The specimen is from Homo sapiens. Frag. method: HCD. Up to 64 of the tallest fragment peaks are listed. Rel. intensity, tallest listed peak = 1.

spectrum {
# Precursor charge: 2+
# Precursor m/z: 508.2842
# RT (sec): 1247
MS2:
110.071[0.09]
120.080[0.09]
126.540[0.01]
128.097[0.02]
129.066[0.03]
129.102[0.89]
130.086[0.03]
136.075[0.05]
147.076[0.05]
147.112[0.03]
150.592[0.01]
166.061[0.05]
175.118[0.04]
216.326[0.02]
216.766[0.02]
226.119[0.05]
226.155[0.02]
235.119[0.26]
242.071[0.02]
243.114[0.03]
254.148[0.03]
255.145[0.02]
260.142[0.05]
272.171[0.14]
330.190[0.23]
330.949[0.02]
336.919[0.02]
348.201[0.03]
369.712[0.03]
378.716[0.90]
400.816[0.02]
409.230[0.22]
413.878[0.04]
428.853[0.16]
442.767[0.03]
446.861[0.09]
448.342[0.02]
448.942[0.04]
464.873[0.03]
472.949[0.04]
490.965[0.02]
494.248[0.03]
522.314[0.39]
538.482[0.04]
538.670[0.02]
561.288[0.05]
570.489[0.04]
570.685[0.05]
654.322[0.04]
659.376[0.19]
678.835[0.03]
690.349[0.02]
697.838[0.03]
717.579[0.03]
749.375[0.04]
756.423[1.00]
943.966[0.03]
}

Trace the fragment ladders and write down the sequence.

The neutral mass calculated from the precursor m/z 508.2842 and charge 2+ is 1014.554 Da.

With water plus a proton (19.018) as the starting point, the y ladder from the C-terminus reads:
y1 175.118: +156.100 = R
y2 272.171: +97.053 = P
y3 409.230: +137.059 = H
y4 522.314: +113.084 = L/I
y5 659.376: +137.062 = H
y6 756.423: +97.047 = P
The gap from the last y ion to the whole peptide (MH+) is 259.14, which corresponds to tentatively K + M, order unknown

Beginning at a proton (1.007), read the b ions from the N-terminus:
b2 260.142: +259.135 = tentatively K + M, order unknown
b4 494.248: +234.106 = tentatively A + Y, or F + S, or H + P, order unknown

Partial sequence: <259.135>PHLHPR. Any L could be I.

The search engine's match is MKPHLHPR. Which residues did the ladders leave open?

MK accounts for the 259.135 gap (calc. 259.135).
The peptide's calculated mass is 1014.555 Da.

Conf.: 0.99
What each peak is: 110.07 is Imm-H | 175.12 is y1 | 226.16 is int. KP | 235.12 is int. PH | 243.11 is b2-NH3 | 255.15 is y2-NH3 | 260.14 is b2 | 272.17 is y2 | 330.19 is y5 2+ | 348.20 is int. PHL | 378.72 is y6 2+ | 409.23 is y3 | 442.77 is y7 2+ | 494.25 is b4 | 522.31 is y4 | 659.38 is y5 | 756.42 is y6